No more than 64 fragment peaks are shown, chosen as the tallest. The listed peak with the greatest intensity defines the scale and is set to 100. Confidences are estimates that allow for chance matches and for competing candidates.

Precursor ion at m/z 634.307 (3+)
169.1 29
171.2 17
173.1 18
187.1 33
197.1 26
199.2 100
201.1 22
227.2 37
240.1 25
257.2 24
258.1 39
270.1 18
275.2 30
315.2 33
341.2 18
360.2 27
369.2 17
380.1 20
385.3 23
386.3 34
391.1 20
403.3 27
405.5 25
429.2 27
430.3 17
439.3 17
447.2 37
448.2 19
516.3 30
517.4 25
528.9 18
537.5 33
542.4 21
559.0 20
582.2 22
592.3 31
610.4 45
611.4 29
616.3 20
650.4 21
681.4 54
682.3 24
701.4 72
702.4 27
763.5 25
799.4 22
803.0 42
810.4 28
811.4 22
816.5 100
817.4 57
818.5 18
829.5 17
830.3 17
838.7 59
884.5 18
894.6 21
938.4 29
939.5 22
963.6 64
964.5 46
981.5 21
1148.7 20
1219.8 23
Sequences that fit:
#1 PVYSYAEQFDGQLQQK [99%]
Formula: C86H125N21O28
Bond coverage: 12 of 15
Taxon: Ruminiclostridium cellulolyticum
Neutral mass: 1899.899 Da
Residues the ladder does not order: P1-V2, G11-Q12, Q15-K16
Annotation: y2 (275.2); y3 (403.3); y4 (516.3); y6 (701.4); y7 (816.5); y8 (963.6); b2 (197.1); b3 (360.2); b4 (447.2); b5 (610.4); b6 (681.4); b7 (810.4); b8 (938.4); y2-H2O (257.2); y3-H2O (385.3); y3-NH3 (386.3); y7-NH3 (799.4); b4-H2O (429.2); a2 (169.1); b6 iso1 (682.3); y6 iso1 (702.4); y7 iso1 (817.4); b8 iso1 (939.5); y8 iso1 (964.5)

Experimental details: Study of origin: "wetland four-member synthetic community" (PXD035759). Recorded for this sample: organism: Ruminiclostridium cellulolyticum + Desulfovibrio vulgaris + Methanospirillum hungatei + Methanosaeta concilii; strain: H10 + Hildenborough + JF-1 + GP6; material: cells (quad-culture cell pellet); medium: modified VM medium with 10 g/L cellulose. The protease used was trypsin. Data were collected with HCD fragmentation on LTQ Orbitrap Elite. The fragment scans are low resolution (about ±0.5 m/z).